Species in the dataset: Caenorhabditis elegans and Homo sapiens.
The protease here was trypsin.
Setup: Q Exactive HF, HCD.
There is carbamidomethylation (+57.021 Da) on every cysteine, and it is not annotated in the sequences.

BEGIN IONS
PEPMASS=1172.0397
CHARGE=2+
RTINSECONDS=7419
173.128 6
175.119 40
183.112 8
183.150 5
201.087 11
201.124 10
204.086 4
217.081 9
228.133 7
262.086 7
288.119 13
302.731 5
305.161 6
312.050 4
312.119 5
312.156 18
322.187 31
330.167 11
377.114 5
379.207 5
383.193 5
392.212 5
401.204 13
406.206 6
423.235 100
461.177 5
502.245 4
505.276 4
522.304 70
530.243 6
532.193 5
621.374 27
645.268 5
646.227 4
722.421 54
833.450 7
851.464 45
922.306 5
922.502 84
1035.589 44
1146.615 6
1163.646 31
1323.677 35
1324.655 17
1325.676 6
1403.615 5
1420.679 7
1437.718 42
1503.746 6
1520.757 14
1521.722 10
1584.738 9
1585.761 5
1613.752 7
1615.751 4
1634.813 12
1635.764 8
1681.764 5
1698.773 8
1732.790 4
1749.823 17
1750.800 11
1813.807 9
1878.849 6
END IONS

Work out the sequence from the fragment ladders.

Neutral mass 2342.065 Da (precursor m/z 1172.0397, 2+).

In the y series, reading runs from the C-terminus and begins at water plus a proton (19.018):
y1 175.119: +156.101 = R
y2 322.187: +147.068 = F
y3 423.235: +101.048 = T
y4 522.304: +99.069 = V
y5 621.374: +99.070 = V
y6 722.421: +101.047 = T
y7 851.464: +129.043 = E
y8 922.502: +71.038 = A
y9 1035.589: +113.087 = L/I
y10 1163.646: +128.057 = Q
y11 1323.677: +160.031 = C(+57.02)
y12 1437.718: +114.041 = N
y13 1584.738: +147.020 = M(+15.99)
y15 1813.807: +229.069 = tentatively D + N, order unknown
Intact peptide (MH+) less the final y ion: 529.27 = a gap, left open

b series | from N-terminus | start H+ (1.007):
b2 201.124: +200.117 = tentatively L/I + S, or T + V, order unknown
b3 330.167: +129.043 = E
b4 401.204: +71.037 = A
b5 530.243: +129.039 = E
b6 645.268: +115.025 = D

From b 645.268, y 1584.738 and the neutral mass: 114.07 = N

What the steps support is (200.117 Da)EAEDNM(+15.99)NCQLAETVVTFR; they leave the rest open. I and L are not distinguished.

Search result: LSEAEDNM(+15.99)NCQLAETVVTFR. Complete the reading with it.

- LS: calculated 200.116, observed 200.117
Its calculated mass is 2342.052 Da, and the precursor gives 2342.065.

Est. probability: 0.99
What each peak is:
175.12,y1 +R
322.19,y2 +F
423.24,y3 +T
522.30,y4 +V
621.37,y5 +V
722.42,y6 +T
851.46,y7 +E
922.50,y8 +A
1035.59,y9 +L
1163.65,y10 +Q
1323.68,y11 +C
1437.72,y12 +N
1584.74,y13 +M(+15.99)
1813.81,y15 +DN
201.12,b2 +LS
330.17,b3 +E
401.20,b4 +A
530.24,b5 +E
645.27,b6 +D
305.16,y2-NH3
406.21,y3-NH3
505.28,y4-NH3
833.45,y7-H2O
1146.62,y10-NH3
1420.68,y12-NH3
1520.76,y13-CH4SO
1681.76,y14-NH3
1749.82,y15-CH4SO
183.11,b2-H2O
312.16,b3-H2O
383.19,b4-H2O
173.13,a2
201.09,int. EA
217.08,int. SE
262.09,int. NM(+15.99)
288.12,int. SEA
377.11,int. DNM(+15.99)